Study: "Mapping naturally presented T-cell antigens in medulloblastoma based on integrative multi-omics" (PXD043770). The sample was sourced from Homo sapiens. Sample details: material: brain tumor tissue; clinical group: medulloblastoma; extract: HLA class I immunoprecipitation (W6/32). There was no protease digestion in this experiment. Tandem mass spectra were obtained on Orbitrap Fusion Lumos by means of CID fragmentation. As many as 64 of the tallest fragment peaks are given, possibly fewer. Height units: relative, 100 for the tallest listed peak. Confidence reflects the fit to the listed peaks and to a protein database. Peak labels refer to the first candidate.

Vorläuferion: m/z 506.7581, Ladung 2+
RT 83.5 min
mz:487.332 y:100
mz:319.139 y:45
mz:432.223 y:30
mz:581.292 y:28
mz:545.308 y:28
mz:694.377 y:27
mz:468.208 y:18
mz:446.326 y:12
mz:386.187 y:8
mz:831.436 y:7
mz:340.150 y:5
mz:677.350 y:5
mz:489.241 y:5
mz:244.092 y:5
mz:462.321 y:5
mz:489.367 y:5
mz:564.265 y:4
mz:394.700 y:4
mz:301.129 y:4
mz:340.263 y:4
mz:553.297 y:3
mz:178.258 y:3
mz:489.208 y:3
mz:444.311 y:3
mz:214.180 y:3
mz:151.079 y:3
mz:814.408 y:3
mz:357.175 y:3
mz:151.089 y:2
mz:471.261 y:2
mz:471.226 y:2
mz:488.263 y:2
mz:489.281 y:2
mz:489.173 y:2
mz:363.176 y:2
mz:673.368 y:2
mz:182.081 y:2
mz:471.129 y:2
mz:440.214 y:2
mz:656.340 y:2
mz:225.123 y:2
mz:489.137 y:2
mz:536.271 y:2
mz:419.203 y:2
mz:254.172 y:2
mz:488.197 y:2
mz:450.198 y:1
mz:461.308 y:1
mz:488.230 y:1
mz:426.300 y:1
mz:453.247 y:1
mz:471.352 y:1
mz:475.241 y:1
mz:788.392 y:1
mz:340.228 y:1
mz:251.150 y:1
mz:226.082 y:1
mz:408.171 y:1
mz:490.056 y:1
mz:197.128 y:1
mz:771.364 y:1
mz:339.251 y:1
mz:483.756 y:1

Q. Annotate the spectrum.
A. 182.08 y1, 319.14 y2, 432.22 y3, 545.31 y4, 673.37 y5, 788.39 y6, 394.70 y6++, 225.12 b2, 340.15 b3, 468.21 b4, 581.29 b5, 694.38 b6, 831.44 b7, 301.13 y2-H2O, 656.34 y5-NH3, 771.36 y6-NH3, 386.19 y6-NH3++, 450.20 b4-H2O, 564.27 b5-NH3, 677.35 b6-NH3, 814.41 b7-NH3, 197.13 a2, 440.21 a4, 553.30 a5, 244.09 internal DQ, 251.15 internal LH, 357.18 internal LDQ

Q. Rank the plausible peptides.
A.
* [Gln->pyro-Glu]-QLDQLLHY: 99%